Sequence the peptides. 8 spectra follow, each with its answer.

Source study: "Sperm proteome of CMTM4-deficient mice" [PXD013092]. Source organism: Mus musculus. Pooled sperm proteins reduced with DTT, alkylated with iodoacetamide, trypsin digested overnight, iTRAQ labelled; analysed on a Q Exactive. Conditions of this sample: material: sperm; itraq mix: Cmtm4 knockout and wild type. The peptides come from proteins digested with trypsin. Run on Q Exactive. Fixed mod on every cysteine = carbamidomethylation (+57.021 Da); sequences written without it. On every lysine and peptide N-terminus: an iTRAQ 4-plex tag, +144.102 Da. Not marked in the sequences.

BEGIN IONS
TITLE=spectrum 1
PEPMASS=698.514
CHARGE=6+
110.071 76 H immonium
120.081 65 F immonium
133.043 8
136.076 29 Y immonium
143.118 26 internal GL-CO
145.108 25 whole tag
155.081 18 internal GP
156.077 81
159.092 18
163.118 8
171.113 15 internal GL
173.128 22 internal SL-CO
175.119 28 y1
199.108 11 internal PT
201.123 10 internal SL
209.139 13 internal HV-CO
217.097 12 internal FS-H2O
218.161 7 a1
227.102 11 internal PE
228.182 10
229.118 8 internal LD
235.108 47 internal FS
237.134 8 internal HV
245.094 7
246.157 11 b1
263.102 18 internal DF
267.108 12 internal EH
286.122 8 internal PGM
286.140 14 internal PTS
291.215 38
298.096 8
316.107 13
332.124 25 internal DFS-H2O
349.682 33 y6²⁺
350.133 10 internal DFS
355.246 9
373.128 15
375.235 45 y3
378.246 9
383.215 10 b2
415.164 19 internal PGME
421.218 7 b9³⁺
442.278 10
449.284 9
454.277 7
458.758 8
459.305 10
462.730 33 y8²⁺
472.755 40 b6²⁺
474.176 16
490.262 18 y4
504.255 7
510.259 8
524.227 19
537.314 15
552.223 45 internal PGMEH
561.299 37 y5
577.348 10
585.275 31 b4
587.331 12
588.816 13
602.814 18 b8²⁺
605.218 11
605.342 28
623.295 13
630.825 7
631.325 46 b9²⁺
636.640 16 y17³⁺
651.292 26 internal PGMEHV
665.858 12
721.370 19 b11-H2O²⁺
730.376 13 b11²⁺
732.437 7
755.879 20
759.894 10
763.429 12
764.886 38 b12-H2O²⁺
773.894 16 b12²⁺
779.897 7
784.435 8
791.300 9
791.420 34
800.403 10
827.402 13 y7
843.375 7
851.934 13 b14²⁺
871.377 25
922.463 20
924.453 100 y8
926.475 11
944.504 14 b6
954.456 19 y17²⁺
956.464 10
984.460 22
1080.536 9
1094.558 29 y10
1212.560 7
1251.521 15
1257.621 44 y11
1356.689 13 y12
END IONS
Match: THSDSKPYGPTSVGLDFSLPGMEHVYGIPEHADSLR selected as M+1
Probability: 99%
Mods: only the fixed ones
Elemental formula: C180[13C]6H282N48[15N]2O58S
Share of listed intensity explained: 65%
Backbone bonds with an ion: 20 of 35
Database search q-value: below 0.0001

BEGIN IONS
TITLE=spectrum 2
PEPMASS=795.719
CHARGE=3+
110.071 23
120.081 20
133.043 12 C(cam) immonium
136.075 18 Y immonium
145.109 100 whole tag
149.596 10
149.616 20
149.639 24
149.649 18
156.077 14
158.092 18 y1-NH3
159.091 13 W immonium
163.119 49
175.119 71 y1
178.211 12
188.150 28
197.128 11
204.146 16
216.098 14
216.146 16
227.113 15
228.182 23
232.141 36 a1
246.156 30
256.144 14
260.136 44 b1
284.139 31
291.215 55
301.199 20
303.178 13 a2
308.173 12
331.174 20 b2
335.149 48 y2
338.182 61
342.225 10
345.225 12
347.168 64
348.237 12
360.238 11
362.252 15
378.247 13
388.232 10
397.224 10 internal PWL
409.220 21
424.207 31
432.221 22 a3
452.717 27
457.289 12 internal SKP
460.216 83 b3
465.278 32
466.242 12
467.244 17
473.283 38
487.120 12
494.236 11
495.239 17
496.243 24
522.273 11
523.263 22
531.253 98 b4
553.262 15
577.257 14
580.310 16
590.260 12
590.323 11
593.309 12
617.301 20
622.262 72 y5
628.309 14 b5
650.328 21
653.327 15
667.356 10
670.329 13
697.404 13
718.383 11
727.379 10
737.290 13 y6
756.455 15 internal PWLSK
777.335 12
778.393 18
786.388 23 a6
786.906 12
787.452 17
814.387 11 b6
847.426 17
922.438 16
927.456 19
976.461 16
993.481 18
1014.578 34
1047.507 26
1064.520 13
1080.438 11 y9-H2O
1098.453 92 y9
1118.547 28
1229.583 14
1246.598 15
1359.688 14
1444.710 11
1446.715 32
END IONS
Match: DAEAPWLSKPTYDSAECR selected as M+1
Probability: 99%
Mods: only the fixed ones
Elemental formula: C98[13C]6H158N26[15N]2O34S
Share of listed intensity explained: 37%
Backbone bonds with an ion: 11 of 17
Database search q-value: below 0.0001

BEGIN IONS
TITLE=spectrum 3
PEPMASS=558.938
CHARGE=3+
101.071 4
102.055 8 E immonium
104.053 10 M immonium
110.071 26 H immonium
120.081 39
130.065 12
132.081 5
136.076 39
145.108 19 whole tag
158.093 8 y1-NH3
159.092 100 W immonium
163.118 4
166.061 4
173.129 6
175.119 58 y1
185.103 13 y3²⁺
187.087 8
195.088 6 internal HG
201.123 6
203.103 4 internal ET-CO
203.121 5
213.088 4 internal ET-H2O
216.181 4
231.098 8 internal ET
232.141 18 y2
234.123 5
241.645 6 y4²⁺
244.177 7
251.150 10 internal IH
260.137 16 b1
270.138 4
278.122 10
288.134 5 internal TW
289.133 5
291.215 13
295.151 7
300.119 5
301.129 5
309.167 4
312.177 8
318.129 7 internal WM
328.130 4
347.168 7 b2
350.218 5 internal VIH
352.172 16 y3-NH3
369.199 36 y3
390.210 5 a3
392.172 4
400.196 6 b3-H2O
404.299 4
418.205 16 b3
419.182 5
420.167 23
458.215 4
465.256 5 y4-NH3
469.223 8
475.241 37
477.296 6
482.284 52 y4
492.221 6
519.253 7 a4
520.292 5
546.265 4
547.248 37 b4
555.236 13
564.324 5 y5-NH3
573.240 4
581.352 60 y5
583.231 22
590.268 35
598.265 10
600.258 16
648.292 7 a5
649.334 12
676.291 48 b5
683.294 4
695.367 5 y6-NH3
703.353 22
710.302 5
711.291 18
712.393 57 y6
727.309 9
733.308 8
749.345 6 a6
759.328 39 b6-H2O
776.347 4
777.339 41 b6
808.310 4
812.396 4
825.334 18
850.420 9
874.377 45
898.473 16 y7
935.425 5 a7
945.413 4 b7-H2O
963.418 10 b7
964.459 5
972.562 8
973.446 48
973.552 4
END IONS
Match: N[Deamidated]SAEETWMVIHGR
Probability: 99%
Mods: deamidation on N1
Elemental formula: C69[13C]3H111N20[15N]O23S
Share of listed intensity explained: 56%
Backbone bonds with an ion: 12 of 12
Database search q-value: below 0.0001

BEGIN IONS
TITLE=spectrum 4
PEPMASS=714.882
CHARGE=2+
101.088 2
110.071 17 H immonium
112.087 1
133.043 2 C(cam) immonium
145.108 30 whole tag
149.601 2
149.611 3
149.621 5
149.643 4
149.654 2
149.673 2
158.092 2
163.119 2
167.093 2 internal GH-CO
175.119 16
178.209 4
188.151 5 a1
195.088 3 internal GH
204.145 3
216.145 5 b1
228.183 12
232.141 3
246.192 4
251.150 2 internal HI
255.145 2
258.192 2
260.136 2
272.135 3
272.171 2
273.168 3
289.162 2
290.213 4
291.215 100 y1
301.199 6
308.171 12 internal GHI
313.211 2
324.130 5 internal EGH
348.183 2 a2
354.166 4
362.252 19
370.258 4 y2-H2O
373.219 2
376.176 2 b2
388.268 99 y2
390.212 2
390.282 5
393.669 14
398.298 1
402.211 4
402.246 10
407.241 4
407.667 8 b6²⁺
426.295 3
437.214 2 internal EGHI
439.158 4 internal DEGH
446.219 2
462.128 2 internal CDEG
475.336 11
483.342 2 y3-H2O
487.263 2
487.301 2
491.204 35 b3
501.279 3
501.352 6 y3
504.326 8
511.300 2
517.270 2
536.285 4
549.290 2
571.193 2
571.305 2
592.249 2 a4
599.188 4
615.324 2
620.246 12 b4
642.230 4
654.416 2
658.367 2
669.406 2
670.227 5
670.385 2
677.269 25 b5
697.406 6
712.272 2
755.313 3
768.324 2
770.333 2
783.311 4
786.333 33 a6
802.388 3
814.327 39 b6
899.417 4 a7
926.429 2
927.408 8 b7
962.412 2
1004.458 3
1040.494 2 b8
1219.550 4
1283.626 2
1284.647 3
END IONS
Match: ACDEGHIIPK selected as M+1
Probability: 99%
Mods: only the fixed ones
Elemental formula: C56[13C]6H102N16[15N]2O18S
Share of listed intensity explained: 65%
Backbone bonds with an ion: 9 of 9
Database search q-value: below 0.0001

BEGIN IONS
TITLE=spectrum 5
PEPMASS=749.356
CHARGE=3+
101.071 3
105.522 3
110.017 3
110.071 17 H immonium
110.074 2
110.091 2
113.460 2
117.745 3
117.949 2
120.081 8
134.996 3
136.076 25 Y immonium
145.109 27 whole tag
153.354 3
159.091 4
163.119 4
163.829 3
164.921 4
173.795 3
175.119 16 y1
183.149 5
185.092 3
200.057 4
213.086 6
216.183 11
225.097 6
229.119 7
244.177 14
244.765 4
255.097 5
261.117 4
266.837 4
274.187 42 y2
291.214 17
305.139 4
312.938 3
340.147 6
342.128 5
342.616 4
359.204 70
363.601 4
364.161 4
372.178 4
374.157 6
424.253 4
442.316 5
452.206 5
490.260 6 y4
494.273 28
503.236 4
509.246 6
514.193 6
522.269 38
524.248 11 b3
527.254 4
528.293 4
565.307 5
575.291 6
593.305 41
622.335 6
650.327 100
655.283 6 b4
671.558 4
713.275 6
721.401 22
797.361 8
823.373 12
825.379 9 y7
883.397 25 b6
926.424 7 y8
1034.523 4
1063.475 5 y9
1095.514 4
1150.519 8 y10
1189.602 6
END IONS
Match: YTDMLDIVSHTYGDTDVR selected as M+1
Probability: 99%
Mods: only the fixed ones
Elemental formula: C94[13C]3H149N24[15N]O34S
Share of listed intensity explained: 26%
Backbone bonds with an ion: 10 of 17
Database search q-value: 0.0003

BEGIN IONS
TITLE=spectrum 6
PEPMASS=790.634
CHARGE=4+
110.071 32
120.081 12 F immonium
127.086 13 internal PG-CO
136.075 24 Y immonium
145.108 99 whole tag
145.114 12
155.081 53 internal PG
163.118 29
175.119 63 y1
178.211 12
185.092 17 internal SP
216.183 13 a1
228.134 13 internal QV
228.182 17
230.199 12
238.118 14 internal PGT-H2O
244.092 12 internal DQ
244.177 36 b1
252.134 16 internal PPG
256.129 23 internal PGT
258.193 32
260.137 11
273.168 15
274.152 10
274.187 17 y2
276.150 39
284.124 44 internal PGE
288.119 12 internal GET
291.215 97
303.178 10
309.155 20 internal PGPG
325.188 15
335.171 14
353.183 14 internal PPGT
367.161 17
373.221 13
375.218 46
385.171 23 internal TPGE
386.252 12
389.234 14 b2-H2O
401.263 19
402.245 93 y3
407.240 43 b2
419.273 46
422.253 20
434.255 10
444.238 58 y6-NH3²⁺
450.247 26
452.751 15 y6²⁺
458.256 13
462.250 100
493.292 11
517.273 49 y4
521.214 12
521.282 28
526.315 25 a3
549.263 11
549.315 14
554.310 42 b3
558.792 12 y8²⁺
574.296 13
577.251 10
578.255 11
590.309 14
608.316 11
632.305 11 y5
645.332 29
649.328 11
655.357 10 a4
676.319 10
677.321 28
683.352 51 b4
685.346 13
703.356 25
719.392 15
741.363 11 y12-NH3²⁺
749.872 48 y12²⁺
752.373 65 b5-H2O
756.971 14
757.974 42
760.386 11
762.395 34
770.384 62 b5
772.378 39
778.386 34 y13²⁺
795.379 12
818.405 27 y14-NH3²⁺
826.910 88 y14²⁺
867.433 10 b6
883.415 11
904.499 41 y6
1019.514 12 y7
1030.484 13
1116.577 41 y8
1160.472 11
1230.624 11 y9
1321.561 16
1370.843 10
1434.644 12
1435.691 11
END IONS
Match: VYFESPPGTPGETPGPGNNPDKDDQVR selected as M+1
Probability: 99%
Mods: only the fixed ones
Elemental formula: C132[13C]6H208N36[15N]2O47
Share of listed intensity explained: 54%
Backbone bonds with an ion: 18 of 26
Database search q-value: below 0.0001

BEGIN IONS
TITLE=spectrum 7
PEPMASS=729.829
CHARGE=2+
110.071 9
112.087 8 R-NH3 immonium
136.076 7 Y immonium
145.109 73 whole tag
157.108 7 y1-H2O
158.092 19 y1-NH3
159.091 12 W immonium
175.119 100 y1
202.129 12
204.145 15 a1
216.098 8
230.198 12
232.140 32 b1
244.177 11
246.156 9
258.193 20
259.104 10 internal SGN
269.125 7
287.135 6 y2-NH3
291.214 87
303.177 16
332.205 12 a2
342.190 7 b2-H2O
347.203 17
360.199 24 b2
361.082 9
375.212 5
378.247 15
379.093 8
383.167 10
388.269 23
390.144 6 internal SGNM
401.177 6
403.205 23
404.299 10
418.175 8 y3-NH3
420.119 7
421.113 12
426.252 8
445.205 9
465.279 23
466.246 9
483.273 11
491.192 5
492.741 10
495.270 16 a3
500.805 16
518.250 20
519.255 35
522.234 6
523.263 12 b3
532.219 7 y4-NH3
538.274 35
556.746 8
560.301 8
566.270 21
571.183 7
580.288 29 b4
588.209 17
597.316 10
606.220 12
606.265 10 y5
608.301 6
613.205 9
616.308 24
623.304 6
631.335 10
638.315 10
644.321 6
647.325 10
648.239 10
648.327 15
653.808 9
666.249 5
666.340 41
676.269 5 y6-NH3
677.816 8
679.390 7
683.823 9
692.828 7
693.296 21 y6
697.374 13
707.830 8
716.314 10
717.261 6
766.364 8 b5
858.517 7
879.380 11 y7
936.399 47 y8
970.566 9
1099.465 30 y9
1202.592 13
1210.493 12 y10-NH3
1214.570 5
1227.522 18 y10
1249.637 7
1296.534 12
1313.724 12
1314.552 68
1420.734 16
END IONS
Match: SQYGWSGNMER
Probability: 99%
Mods: only the fixed ones
Elemental formula: C59[13C]3H91N18[15N]O20S
Share of listed intensity explained: 37%
Backbone bonds with an ion: 7 of 10
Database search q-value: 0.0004
Cleavage: one end was not made by the enzyme

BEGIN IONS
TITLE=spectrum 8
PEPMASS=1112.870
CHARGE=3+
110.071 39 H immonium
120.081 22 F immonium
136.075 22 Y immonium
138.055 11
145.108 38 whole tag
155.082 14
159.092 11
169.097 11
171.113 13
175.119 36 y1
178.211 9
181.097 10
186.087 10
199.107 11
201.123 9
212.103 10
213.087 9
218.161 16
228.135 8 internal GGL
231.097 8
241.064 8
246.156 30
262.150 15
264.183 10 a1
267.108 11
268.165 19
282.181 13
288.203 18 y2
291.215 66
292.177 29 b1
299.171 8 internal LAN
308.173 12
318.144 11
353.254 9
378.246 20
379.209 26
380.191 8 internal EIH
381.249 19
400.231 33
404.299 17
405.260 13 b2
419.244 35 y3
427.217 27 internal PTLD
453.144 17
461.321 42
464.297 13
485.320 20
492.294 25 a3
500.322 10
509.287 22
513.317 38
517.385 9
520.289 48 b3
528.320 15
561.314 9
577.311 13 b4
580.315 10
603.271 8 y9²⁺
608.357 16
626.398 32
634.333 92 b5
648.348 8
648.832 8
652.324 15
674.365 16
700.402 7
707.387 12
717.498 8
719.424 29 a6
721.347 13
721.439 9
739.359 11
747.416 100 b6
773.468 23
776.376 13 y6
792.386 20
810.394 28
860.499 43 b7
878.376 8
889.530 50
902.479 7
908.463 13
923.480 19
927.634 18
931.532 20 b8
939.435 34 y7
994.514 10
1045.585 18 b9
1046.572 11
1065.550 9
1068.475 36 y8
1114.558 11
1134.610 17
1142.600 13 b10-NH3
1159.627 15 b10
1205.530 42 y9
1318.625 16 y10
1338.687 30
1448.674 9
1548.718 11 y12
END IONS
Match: FLDGGLLANNPTLDAMTEIHEYNQDMIR selected as M+1
Probability: 90%
Mods: only the fixed ones
Elemental formula: C142[13C]3H227N38[15N]O47S2
Share of listed intensity explained: 45%
Backbone bonds with an ion: 19 of 27
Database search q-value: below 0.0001